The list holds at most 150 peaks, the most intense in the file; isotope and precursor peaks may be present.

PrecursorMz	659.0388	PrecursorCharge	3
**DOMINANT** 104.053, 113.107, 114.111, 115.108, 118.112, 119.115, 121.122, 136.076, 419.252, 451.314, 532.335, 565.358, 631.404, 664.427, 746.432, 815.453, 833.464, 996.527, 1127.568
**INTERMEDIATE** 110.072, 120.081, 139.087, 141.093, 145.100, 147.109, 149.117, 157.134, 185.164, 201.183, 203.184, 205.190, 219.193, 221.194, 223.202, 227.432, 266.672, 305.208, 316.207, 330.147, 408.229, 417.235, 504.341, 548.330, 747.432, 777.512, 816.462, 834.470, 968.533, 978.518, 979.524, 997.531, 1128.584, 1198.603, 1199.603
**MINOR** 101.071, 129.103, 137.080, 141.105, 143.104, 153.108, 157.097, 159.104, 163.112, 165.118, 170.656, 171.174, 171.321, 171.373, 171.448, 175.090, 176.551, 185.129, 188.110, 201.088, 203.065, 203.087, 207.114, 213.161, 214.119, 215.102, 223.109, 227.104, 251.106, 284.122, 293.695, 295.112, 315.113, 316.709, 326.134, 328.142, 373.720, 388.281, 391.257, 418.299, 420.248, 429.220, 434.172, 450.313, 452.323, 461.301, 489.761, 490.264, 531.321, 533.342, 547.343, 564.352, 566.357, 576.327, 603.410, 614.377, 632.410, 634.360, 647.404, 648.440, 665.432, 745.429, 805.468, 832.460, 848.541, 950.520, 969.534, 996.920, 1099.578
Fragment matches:
m/z 136.076: Y immonium
m/z 833.464: b5
m/z 104.053: M immonium
m/z 565.358: y2
m/z 996.527: b6
m/z 815.453: b5-H2O
m/z 113.107: reporter ion
m/z 532.335: b2
m/z 114.111: reporter ion
m/z 746.432: b4
m/z 118.112: reporter ion
m/z 121.122: reporter ion
m/z 119.115: reporter ion
m/z 115.108: reporter ion
m/z 451.314: y1
m/z 631.404: b3
m/z 664.427: y3
m/z 419.252: b1
m/z 1127.568: b7
m/z 978.518: b6-H2O
m/z 1198.603: b8
m/z 968.533: a6
m/z 997.531: b6 isotope
m/z 504.341: a2
m/z 816.462: b5-H2O isotope
m/z 834.470: b5 isotope
m/z 548.330: y2-NH3
m/z 185.164: internal LV-CO
m/z 157.134: internal AI-CO
m/z 777.512: y4
m/z 979.524: b6-H2O isotope
m/z 747.432: b4 isotope
m/z 1199.603: b8 isotope
m/z 566.357: y2 isotope
m/z 185.129: internal AI
m/z 805.468: a5
m/z 533.342: b2 isotope
m/z 213.161: internal LV
m/z 848.541: y5
m/z 632.410: b3 isotope
m/z 137.080: Y immonium isotope
m/z 665.432: y3 isotope
m/z 969.534: a6 isotope
m/z 295.112: internal YM
m/z 214.119: internal VN
m/z 603.410: a3
m/z 647.404: y3-NH3
m/z 215.102: internal VD
m/z 1099.578: a7
m/z 203.065: internal DS
m/z 614.377: b3-NH3
m/z 391.257: a1
Suggested sequence: [iTRAQ8plex]-NLVDSYMAIVNK[iTRAQ8plex]
Confidence: 0.99
PTMs: an iTRAQ 8-plex tag on the N-terminus and an iTRAQ 8-plex tag on K12
Formula: C74[13C]14H147N21[15N]2O25S
Matched intensity: 74%
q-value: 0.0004

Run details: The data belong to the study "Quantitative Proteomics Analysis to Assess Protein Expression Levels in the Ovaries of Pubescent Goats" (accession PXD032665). Species: Capra hircus. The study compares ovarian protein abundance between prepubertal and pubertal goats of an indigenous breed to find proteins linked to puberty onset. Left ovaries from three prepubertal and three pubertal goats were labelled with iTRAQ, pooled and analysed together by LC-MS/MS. Sample conditions: strain: Anhui white goat; material: ovary; itraq mix: prepubertal and pubertal ovaries. The protease here was trypsin. Tandem mass spectra were obtained on Q Exactive HF.